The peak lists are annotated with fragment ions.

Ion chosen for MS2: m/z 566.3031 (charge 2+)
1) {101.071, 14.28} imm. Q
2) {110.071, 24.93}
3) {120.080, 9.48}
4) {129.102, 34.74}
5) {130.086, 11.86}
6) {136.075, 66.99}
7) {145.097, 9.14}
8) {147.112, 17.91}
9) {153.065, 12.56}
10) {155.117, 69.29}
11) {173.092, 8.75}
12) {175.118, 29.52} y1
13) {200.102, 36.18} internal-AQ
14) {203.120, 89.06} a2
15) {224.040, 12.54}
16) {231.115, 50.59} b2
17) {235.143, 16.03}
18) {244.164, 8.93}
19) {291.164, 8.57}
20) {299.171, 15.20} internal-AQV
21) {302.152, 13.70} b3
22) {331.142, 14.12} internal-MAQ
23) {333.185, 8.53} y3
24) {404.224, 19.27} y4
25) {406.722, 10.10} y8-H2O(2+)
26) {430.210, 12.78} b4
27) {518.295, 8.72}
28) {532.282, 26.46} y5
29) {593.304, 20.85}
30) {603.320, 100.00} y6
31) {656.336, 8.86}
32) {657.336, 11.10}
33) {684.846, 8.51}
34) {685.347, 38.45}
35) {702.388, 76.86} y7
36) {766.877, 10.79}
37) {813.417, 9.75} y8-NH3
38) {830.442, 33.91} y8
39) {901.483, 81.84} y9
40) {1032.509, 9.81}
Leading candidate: VMAQVAQAASR
Estimated probability: 0.99
Mods: none
Error: +4.4 ppm
Bond coverage: 8 of 10
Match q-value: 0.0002
Observed mass: 1130.592 Da

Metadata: For digestion, trypsin was used. The spectra were recorded on Q Exactive HF.